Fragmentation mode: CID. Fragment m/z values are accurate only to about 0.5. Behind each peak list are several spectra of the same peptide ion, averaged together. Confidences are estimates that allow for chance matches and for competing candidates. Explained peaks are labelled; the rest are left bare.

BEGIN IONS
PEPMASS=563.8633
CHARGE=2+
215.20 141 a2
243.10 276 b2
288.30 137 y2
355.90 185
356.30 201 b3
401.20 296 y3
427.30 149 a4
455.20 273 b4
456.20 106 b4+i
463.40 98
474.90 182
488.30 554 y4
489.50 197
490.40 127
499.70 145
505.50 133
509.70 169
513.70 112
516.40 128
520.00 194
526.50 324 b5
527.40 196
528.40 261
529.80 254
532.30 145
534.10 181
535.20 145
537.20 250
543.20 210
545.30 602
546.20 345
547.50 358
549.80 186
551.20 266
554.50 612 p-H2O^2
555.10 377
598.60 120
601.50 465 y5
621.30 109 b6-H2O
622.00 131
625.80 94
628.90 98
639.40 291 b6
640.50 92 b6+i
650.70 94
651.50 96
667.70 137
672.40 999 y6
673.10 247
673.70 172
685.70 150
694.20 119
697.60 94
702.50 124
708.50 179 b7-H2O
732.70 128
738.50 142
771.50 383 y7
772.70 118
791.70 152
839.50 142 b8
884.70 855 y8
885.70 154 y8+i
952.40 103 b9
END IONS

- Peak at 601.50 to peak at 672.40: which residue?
  The step is 70.90; alanine (A) has residue mass 71.04 and matches it.

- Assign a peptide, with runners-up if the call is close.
  IELVALSILR
Estimated probability: 99%